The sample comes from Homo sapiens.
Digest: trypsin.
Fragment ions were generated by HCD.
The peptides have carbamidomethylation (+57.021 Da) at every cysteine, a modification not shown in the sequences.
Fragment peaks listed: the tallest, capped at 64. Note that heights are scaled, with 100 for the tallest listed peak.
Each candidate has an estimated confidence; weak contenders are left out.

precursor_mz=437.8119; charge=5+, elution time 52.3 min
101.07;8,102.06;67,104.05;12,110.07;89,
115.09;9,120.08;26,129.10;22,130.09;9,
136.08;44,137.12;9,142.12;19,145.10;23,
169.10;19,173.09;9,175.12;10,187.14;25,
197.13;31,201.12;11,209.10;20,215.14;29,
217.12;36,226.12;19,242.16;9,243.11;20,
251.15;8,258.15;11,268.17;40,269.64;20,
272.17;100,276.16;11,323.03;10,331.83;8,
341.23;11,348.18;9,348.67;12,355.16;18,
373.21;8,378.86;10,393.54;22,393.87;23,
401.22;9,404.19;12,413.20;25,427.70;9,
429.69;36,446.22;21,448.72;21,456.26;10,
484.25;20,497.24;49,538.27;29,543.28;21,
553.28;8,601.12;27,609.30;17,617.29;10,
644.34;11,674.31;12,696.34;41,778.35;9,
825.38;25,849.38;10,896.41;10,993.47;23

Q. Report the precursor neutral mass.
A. The expression (m/z − 1.00728) × 5 evaluates to 2184.023 Da.

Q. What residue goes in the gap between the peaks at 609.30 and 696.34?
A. They sit 87.04 apart, and that matches serine (S) (residue mass 87.03).

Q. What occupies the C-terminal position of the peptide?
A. R (arginine).

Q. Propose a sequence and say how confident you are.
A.
* LTASEQAHPQEPAESAHEPR, probability 99%

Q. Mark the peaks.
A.
  175.12 y1
  272.17 y2
  401.22 y3
  538.27 y4
  269.64 y4++
  609.30 y5
  696.34 y6
  348.67 y6++
  825.38 y7
  413.20 y7++
  896.41 y8
  448.72 y8++
  993.47 y9
  497.24 y9++
  331.83 y9+++
  674.31 y12++
  215.14 b2
  373.21 b4
  404.19 y7-H2O++
  617.29 y11-NH3++
  197.13 b2-H2O
  268.17 b3-H2O
  187.14 a2
  145.10 int(TA-CO)
  169.10 int(PA)
  173.09 int(TA)
  209.10 int(AH)
  226.12 int(PQ)
  355.16 int(PQE)
  101.07 imm. Q
  102.06 imm. E
  110.07 imm. H